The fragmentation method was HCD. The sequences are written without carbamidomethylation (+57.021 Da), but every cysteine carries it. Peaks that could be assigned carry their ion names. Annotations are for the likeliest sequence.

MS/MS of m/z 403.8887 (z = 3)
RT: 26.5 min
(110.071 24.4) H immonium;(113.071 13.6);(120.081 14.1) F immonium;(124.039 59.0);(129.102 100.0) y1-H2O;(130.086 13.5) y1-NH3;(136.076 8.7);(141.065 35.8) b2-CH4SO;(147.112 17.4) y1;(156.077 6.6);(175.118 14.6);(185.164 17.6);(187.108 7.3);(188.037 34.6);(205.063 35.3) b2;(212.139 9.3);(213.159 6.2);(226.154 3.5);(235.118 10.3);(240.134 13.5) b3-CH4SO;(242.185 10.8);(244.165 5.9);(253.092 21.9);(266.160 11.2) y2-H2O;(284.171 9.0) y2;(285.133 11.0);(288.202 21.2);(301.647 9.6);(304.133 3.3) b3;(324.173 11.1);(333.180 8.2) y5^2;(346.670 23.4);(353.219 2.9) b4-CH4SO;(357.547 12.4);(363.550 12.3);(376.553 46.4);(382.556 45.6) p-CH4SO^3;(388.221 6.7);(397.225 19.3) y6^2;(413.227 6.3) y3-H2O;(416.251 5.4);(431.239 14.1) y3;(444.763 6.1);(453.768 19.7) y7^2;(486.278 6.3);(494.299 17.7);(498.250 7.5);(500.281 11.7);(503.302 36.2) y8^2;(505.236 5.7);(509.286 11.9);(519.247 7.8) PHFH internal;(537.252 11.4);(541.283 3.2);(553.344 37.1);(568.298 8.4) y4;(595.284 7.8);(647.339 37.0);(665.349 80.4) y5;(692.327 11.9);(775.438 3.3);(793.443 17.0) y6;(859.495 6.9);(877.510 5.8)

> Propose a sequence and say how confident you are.
GM(+15.99)VLKPHFHK
P(correct): 99%

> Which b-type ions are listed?
b2 and b3.

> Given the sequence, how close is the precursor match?
The computed m/z is 403.8902; the error is therefore -3.8 ppm.